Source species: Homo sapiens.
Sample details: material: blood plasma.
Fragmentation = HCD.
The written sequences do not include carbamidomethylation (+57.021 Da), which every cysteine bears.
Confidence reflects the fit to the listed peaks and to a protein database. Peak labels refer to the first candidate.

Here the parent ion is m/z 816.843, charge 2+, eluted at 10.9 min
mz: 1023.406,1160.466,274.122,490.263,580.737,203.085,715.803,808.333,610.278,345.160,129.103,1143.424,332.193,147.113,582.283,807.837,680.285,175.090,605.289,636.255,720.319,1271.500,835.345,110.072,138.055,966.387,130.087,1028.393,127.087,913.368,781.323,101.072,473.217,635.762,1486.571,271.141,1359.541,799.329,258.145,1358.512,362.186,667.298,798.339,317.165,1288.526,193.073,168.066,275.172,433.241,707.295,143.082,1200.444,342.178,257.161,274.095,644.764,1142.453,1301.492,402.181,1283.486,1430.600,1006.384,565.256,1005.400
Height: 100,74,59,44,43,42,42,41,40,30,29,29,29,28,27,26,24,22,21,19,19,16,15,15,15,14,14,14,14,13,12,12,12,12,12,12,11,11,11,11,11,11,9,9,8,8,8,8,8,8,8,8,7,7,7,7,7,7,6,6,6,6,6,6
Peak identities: 147.11 = y1 +K, 275.17 = y2 +Q, 332.19 = y3 +G, 433.24 = y4 +T, 490.26 = y5 +G, 605.29 = y6 +D, 720.32 = y7 +D, 835.35 = y8 +D, 966.39 = y9 +M, 1023.41 = y10 +G, 1160.47 = y11 +H, 580.74 = y11(2+), 1288.53 = y12 +Q, 644.76 = y12(2+), 680.29 = y13(2+) +A, 1430.60 = y14 +A, 715.80 = y14(2+), 781.32 = y15(2+) +M, 203.09 = b2 +AM, 274.12 = b3 +A, 345.16 = b4 +A, 473.22 = b5 +Q, 610.28 = b6 +H, 667.30 = b7 +G, 798.34 = b8 +M, 913.37 = b9 +D, 1028.39 = b10 +D, 1143.42 = b11 +D, 1200.44 = b12 +G, 1301.49 = b13 +T, 1358.51 = b14 +G, 1486.57 = b15 +Q, 129.10 = y1-H2O, 130.09 = y1-NH3, 257.16 = y2-H2O, 258.15 = y2-NH3, 1005.40 = y10-H2O, 1006.38 = y10-NH3, 1142.45 = y11-H2O, 1271.50 = y12-NH3, 635.76 = y12-H2O(2+), 636.26 = y12-NH3(2+), 707.30 = y14-NH3(2+), 1283.49 = b13-H2O, 175.09 = a2, 317.17 = a4, 582.28 = a6, 807.84 = p-H2O(2+), 808.33 = p-NH3(2+), 143.08 = internal-AA, 271.14 = internal-AAQ, 402.18 = internal-MAAQ, 101.07 = Imm-Q, 110.07 = Imm-H
Likeliest peptide: AMAAQHGMDDDGTGQK (prob. 99%)
Chemical formula: C63H101N21O26S2 | Backbone bonds with an ion: 15 of 15 | Stretches of unproven order: none